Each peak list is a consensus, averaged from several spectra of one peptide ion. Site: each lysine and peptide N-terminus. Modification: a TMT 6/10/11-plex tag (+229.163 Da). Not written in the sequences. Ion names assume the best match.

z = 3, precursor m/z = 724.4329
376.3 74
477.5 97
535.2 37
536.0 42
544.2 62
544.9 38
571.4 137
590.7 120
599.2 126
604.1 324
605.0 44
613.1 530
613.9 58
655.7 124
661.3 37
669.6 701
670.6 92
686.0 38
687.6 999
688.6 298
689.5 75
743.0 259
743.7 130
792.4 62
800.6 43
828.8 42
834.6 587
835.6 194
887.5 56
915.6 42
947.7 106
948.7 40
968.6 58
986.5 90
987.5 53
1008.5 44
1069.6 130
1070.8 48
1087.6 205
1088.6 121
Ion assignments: 376.3 is y1, 477.5 is y2, 687.6 is y4, 834.6 is y5, 947.7 is y6, 571.4 is b3, 800.6 is b5, 887.5 is b6, 1087.6 is b8, 613.1 is b9^2+, 669.6 is b10^2+, 743.0 is b11^2+, 968.6 is b7-H2O, 1069.6 is b8-H2O, 604.1 is b9-H2O^2+, 688.6 is y4 isotope, 835.6 is y5 isotope, 948.7 is y6 isotope, 1070.8 is b8-H2O isotope, 1088.6 is b8 isotope
Sequences that fit:
1. LLDQTSVTHLFPITK (confident, 99%)
Modified residues: only the fixed ones | Formula: C95[13C]8H169N21[15N]2O27 | Theoretical neutral mass: 2170.2767 Da | Bonds covered: 9 of 14

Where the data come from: Sample organism: Zea mays. The experiment used CID for fragmentation. Low-resolution MS/MS; allow 0.5 m/z on fragment masses.